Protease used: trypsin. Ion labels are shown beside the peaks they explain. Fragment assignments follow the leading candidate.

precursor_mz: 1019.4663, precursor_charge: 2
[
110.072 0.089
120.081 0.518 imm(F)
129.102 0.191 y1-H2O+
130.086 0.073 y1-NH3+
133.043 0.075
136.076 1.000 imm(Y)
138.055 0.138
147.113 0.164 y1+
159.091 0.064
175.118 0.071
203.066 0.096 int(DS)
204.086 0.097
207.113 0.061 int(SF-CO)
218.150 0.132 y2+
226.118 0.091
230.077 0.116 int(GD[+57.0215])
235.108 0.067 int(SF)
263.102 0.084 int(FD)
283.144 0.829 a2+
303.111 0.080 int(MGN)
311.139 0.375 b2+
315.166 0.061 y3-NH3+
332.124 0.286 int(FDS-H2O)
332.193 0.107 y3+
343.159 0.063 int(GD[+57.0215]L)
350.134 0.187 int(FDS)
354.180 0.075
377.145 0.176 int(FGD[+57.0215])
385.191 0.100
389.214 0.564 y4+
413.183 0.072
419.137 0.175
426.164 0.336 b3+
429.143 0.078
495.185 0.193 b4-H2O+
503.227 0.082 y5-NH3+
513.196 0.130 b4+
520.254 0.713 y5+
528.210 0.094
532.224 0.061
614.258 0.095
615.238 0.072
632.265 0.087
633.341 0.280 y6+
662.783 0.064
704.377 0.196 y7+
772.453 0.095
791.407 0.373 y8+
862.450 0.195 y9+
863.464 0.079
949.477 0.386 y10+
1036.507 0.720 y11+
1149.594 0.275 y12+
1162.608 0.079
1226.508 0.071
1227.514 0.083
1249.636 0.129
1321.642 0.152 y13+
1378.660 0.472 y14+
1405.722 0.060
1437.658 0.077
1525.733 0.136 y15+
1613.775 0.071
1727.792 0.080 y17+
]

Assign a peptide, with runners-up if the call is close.
1. YFDSFGD[+57.0215]LSSASAIMGNAK, highly likely, 90%

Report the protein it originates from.
Hemoglobin subunit beta-1 (Hbb-b1, P02088), residues 42 to 60; it is shared, with other genes numbering 3.